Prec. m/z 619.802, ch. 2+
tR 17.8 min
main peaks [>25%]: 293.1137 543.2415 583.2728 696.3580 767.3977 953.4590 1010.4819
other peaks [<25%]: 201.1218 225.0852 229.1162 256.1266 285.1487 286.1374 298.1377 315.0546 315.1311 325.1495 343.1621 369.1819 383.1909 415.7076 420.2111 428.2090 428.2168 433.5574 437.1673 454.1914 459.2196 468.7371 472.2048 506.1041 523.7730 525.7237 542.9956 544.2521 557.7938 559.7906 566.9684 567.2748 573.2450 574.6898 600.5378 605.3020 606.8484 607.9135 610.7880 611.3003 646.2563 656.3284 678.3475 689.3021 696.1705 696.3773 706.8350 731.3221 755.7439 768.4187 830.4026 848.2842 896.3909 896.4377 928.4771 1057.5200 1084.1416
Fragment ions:
583.2728 → y5
696.3580 → y6
767.3977 → y7
896.4377 → y8
953.4590 → y9
1010.4819 → y10
229.1162 → b2
286.1374 → b3
343.1621 → b4
472.2048 → b5
543.2415 → b6
656.3284 → b7
928.4771 → b10
1057.5200 → b11
293.1137 → y2-H2O
437.1673 → y4-H2O
678.3475 → y6-H2O
325.1495 → b4-H2O
454.1914 → b5-H2O
201.1218 → a2
315.1311 → internal-GGEA
Best match: DLGGEAIKGSEY, 99%
Formula: C53H83N13O21 | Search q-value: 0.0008 | Neutral mass: 1237.589 Da | Stretches of unproven order: D1-L2, K8-S10

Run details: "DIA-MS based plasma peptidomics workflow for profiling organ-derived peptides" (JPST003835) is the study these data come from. Source organism: Mus musculus. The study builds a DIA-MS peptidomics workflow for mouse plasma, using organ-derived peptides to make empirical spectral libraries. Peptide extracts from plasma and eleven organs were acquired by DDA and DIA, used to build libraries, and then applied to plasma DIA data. Sample details: material: pancreas; extract: endogenous peptide extract. Was there a digestion step? No, the peptides were measured without protease treatment. Analysis was carried out on timsTOF HT.